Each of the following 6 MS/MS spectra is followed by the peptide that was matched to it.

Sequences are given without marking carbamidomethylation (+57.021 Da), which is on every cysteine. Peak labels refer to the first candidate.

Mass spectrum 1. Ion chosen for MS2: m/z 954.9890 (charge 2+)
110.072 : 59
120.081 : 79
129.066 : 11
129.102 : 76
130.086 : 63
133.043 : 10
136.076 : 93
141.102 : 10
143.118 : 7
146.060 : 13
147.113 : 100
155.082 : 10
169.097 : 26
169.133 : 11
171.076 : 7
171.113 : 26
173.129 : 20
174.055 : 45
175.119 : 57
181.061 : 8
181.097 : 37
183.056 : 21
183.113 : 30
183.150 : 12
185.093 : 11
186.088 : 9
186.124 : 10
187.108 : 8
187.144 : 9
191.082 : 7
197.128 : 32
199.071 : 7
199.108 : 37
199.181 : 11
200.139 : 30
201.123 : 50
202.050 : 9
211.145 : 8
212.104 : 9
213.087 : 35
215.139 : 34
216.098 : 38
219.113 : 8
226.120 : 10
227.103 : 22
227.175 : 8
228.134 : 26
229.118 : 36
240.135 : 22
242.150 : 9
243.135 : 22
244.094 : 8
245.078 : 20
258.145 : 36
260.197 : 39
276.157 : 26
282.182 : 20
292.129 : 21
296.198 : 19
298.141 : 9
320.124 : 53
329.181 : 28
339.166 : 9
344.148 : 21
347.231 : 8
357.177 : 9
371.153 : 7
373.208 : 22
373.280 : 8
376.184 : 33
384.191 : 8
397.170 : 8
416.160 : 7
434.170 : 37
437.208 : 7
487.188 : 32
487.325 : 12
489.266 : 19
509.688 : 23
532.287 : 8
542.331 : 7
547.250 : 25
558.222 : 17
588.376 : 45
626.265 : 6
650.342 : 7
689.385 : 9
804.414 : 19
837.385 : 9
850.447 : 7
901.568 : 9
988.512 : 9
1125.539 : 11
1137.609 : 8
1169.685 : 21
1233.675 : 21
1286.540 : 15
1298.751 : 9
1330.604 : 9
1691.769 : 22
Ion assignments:
129.10 → y1-H2O
130.09 → y1-NH3
147.11 → y1
191.08 → a1
260.20 → y2
292.13 → a2
320.12 → b2
329.18 → internal TNL
339.17 → internal NLE-H2O
357.18 → internal NLE
373.28 → y3
416.16 → b3-H2O
434.17 → b3
487.33 → y4
547.25 → b4
588.38 → y5
901.57 → y8
1169.69 → y11-CH4SO
1233.68 → y11
Proposed sequence: W(+31.99)TNLEGQM(+15.99)SLITNILK [probable]
PTMs: dioxidation on W1 and oxidation on M8 | Calculated monoisotopic mass: 1907.9663 Da | Mass error: -1.5 ppm | Share of listed intensity explained: 27% | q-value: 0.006

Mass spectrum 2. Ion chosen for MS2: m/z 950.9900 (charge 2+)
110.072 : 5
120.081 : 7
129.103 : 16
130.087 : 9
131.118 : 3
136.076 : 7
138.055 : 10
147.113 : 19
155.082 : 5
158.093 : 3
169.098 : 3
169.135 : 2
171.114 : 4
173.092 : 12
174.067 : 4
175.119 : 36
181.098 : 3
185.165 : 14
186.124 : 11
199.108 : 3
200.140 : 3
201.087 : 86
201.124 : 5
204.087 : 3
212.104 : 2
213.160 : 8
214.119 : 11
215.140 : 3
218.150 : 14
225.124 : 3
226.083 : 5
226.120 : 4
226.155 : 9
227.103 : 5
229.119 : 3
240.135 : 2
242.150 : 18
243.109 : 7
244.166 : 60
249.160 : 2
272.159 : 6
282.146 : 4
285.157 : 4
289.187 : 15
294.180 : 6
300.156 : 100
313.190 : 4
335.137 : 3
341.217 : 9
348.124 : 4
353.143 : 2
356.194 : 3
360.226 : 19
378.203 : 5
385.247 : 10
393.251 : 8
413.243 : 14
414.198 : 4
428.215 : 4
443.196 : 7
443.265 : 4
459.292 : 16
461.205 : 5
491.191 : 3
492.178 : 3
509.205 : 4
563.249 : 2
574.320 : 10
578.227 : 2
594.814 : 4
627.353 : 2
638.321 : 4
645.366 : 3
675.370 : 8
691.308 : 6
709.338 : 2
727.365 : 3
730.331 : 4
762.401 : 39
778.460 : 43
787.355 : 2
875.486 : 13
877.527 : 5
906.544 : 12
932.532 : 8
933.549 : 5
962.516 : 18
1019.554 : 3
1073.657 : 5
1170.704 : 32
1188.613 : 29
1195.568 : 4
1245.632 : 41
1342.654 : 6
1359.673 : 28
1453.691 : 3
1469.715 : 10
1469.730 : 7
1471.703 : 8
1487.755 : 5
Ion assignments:
129.10 → y1-H2O
130.09 → y1-NH3
147.11 → y1
155.08 → internal GP
171.11 → internal VA
173.09 → a2
185.17 → internal VI-CO
199.11 → internal PE-CO
200.14 → y2-H2O
201.09 → b2
201.12 → y2-NH3
213.16 → internal VI
214.12 → internal AAA
218.15 → y2
227.10 → internal PE
229.12 → internal EV
242.15 → internal IQ
243.11 → internal QN
272.16 → a3
282.15 → b3-H2O
289.19 → y3
300.16 → b3
313.19 → internal VAAA
341.22 → internal VIQ
356.19 → internal IQN
360.23 → y4
385.25 → a4
413.24 → b4
459.29 → y5
574.32 → y6
594.81 → y12²⁺
638.32 → b6-NH3
675.37 → y7
762.40 → y8
875.49 → y9
962.52 → y10
1188.61 → y12
1245.63 → y13
1342.65 → y14-NH3
1359.67 → y14
1469.73 → y15-H2O
Proposed sequence: AEVIQNGPESLSTDVAAAK at M+1 [secure]
PTMs: none | Calculated monoisotopic mass: 1898.9585 Da | Share of listed intensity explained: 61% | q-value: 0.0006 | From protein: SFRICE_000344 (LOC118277855, A0A2H1WPP5) | Residues: 319-337 | Organism: Spodoptera frugiperda

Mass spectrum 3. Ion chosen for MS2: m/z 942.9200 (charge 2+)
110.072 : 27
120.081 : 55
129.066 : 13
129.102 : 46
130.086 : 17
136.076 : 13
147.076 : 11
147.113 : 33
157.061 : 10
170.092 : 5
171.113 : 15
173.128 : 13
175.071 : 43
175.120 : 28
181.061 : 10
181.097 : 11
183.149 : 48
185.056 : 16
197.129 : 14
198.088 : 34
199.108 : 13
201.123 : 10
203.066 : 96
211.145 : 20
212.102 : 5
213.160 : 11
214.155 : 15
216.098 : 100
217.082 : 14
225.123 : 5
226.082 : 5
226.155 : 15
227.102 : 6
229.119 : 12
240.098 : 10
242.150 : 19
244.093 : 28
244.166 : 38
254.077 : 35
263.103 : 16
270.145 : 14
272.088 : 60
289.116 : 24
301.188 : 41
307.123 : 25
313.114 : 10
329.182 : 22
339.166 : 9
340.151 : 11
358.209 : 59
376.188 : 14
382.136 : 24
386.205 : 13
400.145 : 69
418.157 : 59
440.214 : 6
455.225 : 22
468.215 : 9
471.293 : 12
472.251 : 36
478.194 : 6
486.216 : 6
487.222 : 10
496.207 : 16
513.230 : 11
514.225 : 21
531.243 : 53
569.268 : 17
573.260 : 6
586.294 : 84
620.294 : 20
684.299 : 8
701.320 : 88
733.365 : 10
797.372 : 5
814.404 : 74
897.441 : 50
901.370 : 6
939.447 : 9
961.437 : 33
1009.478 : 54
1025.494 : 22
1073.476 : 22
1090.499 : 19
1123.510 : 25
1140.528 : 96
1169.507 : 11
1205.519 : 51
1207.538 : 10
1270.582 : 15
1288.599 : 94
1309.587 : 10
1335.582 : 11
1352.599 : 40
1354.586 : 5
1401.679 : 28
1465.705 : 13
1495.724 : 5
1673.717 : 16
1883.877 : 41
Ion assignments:
120.08 → Imm-F
129.10 → y1-H2O
130.09 → y1-NH3
147.11 → y1
175.07 → a2
185.06 → b2-H2O
198.09 → internal SQ-H2O
201.12 → internal LD-CO
203.07 → b2
212.10 → internal GGP
214.16 → internal QL-CO
216.10 → internal SQ
226.16 → y2-H2O
229.12 → internal LD
242.15 → internal QL
244.17 → y2
263.10 → internal FD
272.09 → b3-H2O
301.19 → y3
329.18 → internal SQL
358.21 → y4
376.19 → internal LFD
400.15 → b4-H2O
418.16 → b4
455.23 → y5-NH3
472.25 → y5
513.23 → b5-H2O
531.24 → b5
569.27 → y6-NH3
586.29 → y6
684.30 → y7-NH3
701.32 → y7
797.37 → y14²⁺
814.40 → y8
897.44 → y9-CH4SO
961.44 → y9
1073.48 → y10-NH3
1090.50 → y10
1205.52 → y11
1352.60 → y12
Proposed sequence: DSSQLFDQ(+0.98)M(+15.99)LDNNGGPK at M+2 [probable]
PTMs: deamidation on Q8 and oxidation on M9 | Calculated monoisotopic mass: 1881.8051 Da | Share of listed intensity explained: 58%

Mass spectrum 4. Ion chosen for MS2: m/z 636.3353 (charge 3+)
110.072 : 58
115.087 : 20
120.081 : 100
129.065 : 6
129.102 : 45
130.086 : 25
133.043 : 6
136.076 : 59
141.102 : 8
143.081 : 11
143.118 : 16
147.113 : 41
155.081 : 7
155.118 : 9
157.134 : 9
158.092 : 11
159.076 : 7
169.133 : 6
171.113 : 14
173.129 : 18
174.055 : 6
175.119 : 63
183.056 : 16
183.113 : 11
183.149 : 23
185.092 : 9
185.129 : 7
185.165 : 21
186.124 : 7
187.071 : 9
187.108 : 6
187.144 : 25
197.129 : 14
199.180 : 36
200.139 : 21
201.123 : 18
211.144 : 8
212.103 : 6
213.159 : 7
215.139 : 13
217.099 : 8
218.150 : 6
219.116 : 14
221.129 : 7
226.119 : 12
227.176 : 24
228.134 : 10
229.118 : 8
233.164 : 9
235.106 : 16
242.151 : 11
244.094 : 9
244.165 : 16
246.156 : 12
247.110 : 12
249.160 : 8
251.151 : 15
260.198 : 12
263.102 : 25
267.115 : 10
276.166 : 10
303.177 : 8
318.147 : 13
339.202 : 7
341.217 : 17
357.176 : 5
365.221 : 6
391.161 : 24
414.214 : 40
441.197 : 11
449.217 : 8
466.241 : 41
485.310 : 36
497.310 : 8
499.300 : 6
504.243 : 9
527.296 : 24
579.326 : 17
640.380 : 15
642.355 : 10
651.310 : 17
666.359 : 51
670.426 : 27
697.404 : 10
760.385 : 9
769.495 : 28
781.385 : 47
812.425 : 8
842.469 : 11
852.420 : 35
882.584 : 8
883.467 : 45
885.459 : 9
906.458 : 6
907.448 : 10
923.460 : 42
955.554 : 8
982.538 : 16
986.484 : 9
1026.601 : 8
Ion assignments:
110.07 → Imm-H
136.08 → Imm-Y
158.09 → y1-NH3
175.12 → y1
242.15 → internal AVA
244.09 → internal GN(+0.98)A
249.16 → a2
303.18 → y2
357.18 → internal LGN(+0.98)A
414.21 → b3
449.22 → y3-NH3
466.24 → y3
499.30 → a4
527.30 → b4
579.33 → y4
640.38 → b5
666.36 → y5
697.40 → b6
781.39 → y6
812.43 → b7
852.42 → y7
883.47 → b8
923.46 → y8
982.54 → b9
Proposed sequence: LYHLLGN(+0.98)AVAADSIYQR at M+2 [probable]
PTMs: deamidation on N7 | Calculated monoisotopic mass: 1903.9792 Da | Share of listed intensity explained: 36%

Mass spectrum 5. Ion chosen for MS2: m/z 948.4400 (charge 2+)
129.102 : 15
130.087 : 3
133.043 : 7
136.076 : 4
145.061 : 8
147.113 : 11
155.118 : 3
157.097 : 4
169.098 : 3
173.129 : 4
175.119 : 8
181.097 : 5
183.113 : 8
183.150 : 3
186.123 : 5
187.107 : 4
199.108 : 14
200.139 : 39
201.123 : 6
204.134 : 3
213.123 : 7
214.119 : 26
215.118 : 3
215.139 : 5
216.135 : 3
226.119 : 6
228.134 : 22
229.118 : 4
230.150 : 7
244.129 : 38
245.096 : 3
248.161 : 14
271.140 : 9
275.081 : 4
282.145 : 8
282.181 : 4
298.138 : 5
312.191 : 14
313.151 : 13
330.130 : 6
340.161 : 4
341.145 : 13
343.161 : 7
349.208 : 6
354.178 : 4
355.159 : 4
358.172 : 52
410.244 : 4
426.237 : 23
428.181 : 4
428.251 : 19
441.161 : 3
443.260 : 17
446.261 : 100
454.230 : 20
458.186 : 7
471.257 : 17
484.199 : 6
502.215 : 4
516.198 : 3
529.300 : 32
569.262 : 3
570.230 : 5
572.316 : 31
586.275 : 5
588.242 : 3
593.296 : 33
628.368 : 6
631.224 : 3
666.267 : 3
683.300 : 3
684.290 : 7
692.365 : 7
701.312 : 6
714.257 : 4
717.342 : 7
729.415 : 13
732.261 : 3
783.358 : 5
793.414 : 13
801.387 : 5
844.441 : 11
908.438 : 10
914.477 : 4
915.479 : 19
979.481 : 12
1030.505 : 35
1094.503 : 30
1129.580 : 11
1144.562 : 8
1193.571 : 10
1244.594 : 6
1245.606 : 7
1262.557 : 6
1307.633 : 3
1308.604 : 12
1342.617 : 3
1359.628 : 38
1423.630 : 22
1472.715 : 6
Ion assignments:
129.10 → y1-H2O
130.09 → y1-NH3
145.06 → b2
147.11 → y1
157.10 → internal GV
173.13 → internal TV-CO
181.10 → internal PT-H2O
183.11 → internal TV-H2O
186.12 → internal VN-CO
199.11 → internal PT
200.14 → internal NI-CO
201.12 → internal TV
214.12 → internal VN
216.14 → a3
226.12 → b3-H2O
228.13 → internal NI
229.12 → internal ID
230.15 → y2-H2O
244.13 → b3
245.10 → internal M(+15.99)P
248.16 → y2
271.14 → internal GVN
330.13 → internal DDV
340.16 → b4-H2O
341.15 → b4-NH3
343.16 → internal NID
349.21 → y3
358.17 → b4
428.25 → y4-H2O
443.26 → a5
446.26 → y4
454.23 → b5-NH3
458.19 → internal NIDD
471.26 → b5
529.30 → y5-CH4SO
569.26 → b6-NH3
593.30 → y5
628.37 → y6-CH4SO
683.30 → b7-H2O
684.29 → b7-NH3
692.37 → y6
701.31 → b7
729.42 → y7-CH4SO
783.36 → b8-NH3
793.41 → y7
844.44 → y8-CH4SO
908.44 → y8
915.48 → y9-CH4SO
979.48 → y9
1030.51 → y10-CH4SO
1094.50 → y10
1129.58 → y11-CH4SO
1193.57 → y11
1244.59 → y12-CH4SO
1245.61 → y12-CH4SO isotope
1308.60 → y12
1359.63 → y13-CH4SO
1423.63 → y13
1472.72 → y14-CH4SO
Proposed sequence: SGVNIDDVDADTVM(+15.99)PTTK at M+2 [secure]
PTMs: oxidation on M14 | Calculated monoisotopic mass: 1892.8673 Da | Share of listed intensity explained: 78% | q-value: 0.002

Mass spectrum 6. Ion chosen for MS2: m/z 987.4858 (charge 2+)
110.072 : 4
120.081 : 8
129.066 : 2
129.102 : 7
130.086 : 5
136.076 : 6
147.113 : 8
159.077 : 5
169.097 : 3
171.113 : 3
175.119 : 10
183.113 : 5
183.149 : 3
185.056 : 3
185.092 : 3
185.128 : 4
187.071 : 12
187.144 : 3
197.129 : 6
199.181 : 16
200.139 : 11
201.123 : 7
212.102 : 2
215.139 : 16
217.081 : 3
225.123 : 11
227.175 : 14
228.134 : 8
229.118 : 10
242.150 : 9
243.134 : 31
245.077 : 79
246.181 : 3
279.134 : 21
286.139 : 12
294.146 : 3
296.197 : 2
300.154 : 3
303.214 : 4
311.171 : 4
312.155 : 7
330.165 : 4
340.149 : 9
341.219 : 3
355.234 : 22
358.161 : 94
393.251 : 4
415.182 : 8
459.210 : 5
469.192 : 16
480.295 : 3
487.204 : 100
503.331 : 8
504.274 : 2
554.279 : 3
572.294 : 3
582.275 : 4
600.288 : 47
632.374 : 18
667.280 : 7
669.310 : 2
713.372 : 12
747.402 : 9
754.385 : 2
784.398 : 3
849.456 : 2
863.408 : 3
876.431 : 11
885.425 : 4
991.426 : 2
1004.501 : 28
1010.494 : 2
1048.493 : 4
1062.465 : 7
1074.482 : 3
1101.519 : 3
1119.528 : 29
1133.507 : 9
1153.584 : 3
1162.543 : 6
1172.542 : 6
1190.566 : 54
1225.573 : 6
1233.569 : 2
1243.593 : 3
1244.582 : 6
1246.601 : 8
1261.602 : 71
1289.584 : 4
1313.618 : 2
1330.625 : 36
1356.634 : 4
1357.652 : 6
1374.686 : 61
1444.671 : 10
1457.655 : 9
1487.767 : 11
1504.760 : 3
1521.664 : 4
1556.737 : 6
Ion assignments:
129.10 → y1-H2O
130.09 → y1-NH3
147.11 → y1
159.08 → internal AD-CO
183.11 → internal SL-H2O
185.13 → internal LA
187.07 → internal AD
199.18 → internal IL-CO
201.12 → internal SL
215.14 → a2
217.08 → internal ES
225.12 → b2-H2O
227.18 → internal IL
229.12 → internal ID
243.13 → b2
245.08 → internal DE
303.21 → y2
330.17 → a3
340.15 → b3-H2O
358.16 → b3
459.21 → a4
469.19 → b4-H2O
487.20 → b4
503.33 → y4
572.29 → a5
582.28 → b5-H2O
600.29 → b5
632.37 → y5
713.37 → b6
747.40 → y6
1004.50 → y8
1101.52 → y9-H2O
1119.53 → y9
1190.57 → y10
1243.59 → y11-H2O
1244.58 → y11-NH3
1261.60 → y11
1357.65 → y12-NH3
1374.69 → y12
1487.77 → y13
Proposed sequence: (+27.99)-TIDEILAADQEDESLRK [probable]
PTMs: formylation on the N-terminus | Calculated monoisotopic mass: 1972.9589 Da | Mass error: -1.0 ppm | Share of listed intensity explained: 70% | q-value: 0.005

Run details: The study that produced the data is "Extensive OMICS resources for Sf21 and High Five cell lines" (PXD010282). Organisms in this study: Spodoptera frugiperda and Trichoplusia ni. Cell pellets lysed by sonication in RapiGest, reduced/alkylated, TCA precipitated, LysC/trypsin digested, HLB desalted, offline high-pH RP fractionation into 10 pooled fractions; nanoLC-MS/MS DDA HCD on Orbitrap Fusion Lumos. The proteins underwent trypsin digestion. Peaks come from MaxQuant's processed lists, in which most multiply charged fragments are given as 1+.